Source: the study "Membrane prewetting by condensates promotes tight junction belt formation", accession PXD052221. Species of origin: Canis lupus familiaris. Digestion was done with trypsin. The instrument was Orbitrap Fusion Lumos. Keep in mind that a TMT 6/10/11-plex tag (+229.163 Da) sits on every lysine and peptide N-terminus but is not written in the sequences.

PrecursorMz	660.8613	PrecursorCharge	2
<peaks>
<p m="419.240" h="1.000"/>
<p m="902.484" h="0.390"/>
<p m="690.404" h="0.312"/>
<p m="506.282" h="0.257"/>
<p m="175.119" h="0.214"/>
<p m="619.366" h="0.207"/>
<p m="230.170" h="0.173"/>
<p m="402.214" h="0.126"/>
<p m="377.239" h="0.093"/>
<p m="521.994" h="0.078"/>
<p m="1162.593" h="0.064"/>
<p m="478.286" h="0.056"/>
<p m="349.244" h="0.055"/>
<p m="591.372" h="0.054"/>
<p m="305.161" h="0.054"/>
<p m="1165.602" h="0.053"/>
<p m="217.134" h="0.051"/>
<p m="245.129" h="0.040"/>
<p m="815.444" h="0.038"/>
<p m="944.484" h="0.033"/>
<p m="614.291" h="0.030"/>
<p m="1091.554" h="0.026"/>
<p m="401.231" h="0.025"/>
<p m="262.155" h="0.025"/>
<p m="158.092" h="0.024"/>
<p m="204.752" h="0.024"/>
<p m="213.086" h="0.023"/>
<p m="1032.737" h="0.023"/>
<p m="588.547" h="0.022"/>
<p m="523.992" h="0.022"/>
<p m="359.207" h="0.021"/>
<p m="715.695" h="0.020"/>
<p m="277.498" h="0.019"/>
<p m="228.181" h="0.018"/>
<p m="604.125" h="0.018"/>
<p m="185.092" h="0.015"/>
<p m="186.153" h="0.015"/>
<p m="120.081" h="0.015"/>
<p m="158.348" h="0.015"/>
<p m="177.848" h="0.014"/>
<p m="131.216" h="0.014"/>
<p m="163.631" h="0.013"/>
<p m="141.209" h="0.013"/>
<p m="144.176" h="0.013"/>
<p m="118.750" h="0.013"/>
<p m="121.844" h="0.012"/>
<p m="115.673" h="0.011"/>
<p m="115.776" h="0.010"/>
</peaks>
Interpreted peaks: 175.12 y1 +R; 419.24 y3 +PF; 815.44 y7; 944.48 y8 +E; 377.24 b1 +F; 506.28 b2 +E; 619.37 b3 +L; 690.40 b4 +A; 902.48 b6 +PD; 158.09 y1-17; 305.16 y2-17; 401.23 y3-18; 402.21 y3-17; 614.29 y5-17; 349.24 a1; 478.29 a2; 591.37 a3; 185.09 internal-PD-28; 213.09 internal-PD; 217.13 internal-PF-28; 245.13 internal-PF; 120.08 imm F; 230.17 cleaved tag
Peptide: FELAPDPFR (99%)
Chemical formula: C60[13C]4H94N13[15N]O16; Monoisotopic mass: 1319.7077 Da; Share of listed intensity explained: 85%; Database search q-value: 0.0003